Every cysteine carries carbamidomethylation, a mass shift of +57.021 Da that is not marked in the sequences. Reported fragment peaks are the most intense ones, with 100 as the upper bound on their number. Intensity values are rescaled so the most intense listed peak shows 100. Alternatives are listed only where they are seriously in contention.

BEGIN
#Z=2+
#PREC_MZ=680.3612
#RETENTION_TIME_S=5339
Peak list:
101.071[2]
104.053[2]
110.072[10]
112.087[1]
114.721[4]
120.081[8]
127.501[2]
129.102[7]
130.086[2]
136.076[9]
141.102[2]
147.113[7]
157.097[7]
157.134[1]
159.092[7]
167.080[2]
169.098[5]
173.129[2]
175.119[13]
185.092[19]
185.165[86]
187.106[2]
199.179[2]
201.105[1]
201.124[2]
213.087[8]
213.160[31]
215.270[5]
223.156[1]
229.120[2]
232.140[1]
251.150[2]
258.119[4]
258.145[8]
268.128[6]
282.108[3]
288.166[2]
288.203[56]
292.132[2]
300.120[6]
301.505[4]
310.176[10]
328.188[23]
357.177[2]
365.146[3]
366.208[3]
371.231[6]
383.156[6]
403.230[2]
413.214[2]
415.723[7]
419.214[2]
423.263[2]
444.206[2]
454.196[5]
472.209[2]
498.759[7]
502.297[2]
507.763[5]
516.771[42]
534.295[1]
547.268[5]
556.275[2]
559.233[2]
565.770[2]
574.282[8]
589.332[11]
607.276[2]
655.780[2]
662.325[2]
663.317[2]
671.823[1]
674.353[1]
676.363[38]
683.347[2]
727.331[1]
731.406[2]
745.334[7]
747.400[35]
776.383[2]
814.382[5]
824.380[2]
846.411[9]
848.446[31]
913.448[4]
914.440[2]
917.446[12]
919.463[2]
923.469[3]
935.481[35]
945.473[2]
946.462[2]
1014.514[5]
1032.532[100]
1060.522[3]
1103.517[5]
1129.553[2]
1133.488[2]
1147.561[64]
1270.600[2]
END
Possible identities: {"VIDPSTASSVDLR": "secure, 99%"}
Theoretical neutral mass: 1358.7042 Da; Error: +2.7 ppm; Matched intensity: 75%; Bond coverage: 11 of 12; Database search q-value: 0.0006; Order not shown by the fragments: V1-I2
Fragment annotation: 112.087 R-NH3 immonium; 157.097 PS-CO internal; 167.080 PS-H2O internal; 169.098 SV-H2O internal; 175.119 y1; 185.092 PS internal; 185.165 a2; 187.106 SV internal; 201.124 ID-CO internal; 213.087 DP internal; 213.160 b2; 229.120 ID internal; 282.108 DPS-H2O internal; 288.203 y2; 300.120 DPS internal; 310.176 b3-H2O; 328.188 b3; 357.177 PSTA internal; 403.230 y3; 415.723 y8-H2O^2; 444.206 PSTAS internal; 502.297 y4; 507.763 y10-H2O^2; 516.771 y10^2; 565.770 y11-NH3^2; 574.282 y11^2; 589.332 y5; 676.363 y6; 747.400 y7; 848.446 y8; 935.481 y9; 1014.514 y10-H2O; 1032.532 y10; 1129.553 y11-H2O; 1147.561 y11

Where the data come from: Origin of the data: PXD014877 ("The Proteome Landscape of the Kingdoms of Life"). Sample conditions: organism: Gallus gallus; fraction: high-pH fraction 7. Proteins were cut into peptides with trypsin. MS/MS on Q Exactive, fragmentation by HCD.